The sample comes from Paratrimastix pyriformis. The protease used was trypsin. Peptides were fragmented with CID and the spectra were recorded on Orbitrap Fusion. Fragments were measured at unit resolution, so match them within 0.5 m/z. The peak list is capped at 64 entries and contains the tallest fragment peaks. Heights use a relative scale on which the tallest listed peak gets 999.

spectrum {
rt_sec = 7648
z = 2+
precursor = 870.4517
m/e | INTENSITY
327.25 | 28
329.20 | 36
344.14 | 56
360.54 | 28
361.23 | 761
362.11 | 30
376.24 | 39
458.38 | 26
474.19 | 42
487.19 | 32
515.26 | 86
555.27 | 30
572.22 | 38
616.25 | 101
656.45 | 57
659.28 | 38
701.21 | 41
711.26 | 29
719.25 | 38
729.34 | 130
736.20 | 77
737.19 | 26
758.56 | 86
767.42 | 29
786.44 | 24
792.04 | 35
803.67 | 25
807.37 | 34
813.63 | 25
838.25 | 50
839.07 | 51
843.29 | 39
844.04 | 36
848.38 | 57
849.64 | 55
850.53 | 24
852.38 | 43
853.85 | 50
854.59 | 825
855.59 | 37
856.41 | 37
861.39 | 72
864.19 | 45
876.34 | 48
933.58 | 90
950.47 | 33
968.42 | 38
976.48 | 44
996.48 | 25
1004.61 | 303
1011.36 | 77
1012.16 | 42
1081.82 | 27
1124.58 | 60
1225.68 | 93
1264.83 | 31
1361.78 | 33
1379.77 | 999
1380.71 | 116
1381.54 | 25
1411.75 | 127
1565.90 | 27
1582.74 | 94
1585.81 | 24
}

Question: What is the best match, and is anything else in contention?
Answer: (tmt)-VGETIFGAPYDWR, 99%

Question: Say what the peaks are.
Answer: 329.20: b1, 344.14: y2-NH3, 361.23: y2, 362.11: y2+i, 487.19: a3, 515.26: b3, 616.25: b4, 719.25: y5-NH3, 729.34: b5, 736.20: y5, 737.19: y5+i, 807.37: y6, 876.34: b6, 933.58: b7, 1004.61: b8, 1011.36: y8, 1012.16: y8+i, 1124.58: y9, 1225.68: y10, 1264.83: b10, 1361.78: b11-H2O, 1379.77: b11, 1380.71: b11+i, 1411.75: y12, 1565.90: b12

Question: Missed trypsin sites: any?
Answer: No.

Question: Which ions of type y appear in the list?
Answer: y2, y5, y6, y8, y9, y10 and y12.